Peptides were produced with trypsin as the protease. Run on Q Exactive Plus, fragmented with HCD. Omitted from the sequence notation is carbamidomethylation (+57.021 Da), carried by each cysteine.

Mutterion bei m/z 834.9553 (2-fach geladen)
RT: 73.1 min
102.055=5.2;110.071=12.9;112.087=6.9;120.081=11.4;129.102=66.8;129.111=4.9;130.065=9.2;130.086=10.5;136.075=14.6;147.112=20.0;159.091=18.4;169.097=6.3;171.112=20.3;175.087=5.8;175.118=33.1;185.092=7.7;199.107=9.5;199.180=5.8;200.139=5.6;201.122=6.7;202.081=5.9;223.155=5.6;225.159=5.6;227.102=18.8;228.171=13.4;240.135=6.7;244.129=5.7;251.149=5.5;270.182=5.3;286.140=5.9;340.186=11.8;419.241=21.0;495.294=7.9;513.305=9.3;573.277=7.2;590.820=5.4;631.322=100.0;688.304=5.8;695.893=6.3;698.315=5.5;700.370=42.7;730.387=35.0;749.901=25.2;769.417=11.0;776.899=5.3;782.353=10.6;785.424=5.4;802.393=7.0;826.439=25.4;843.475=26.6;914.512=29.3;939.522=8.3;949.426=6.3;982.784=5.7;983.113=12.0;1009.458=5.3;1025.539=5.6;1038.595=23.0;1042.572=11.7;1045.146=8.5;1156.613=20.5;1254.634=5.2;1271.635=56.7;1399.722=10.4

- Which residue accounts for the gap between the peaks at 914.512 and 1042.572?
  Difference 128.060, in line with glutamine (Q) (residue mass 128.059).

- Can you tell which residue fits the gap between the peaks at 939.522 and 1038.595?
  The peaks are 99.073 apart, matching valine (V) with residue mass 99.068.

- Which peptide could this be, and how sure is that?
  VAVKDNQALVPDLMR
Conf.: 0.99
Other contenders: none close

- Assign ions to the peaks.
  175.118 y1 | 419.241 y3 | 631.322 y5 | 730.387 y6 | 843.475 y7 | 914.512 y8 | 1042.572 y9 | 1156.613 y10 | 1271.635 y11 | 1399.722 y12 | 700.370 y12(2+) | 749.901 y13(2+) | 785.424 y14(2+) | 171.112 b2 | 270.182 b3 | 513.305 b5 | 826.439 b8 | 939.522 b9 | 1038.595 b10 | 1025.539 y9-NH3 | 776.899 y14-NH3(2+) | 495.294 b5-H2O | 228.171 internal VK | 244.129 internal KD | 112.087 R-NH3 immonium

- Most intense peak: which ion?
  m/z 631.322 = y5; the last 5 residues (PDLMR), charge 1+.

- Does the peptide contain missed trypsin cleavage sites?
  The enzyme failed to cut after K4, giving a count of 1.

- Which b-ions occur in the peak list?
  b2, b3, b5, b8, b9 and b10.

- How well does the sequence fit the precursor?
  The expected m/z is 834.9587, making the error -4.1 ppm.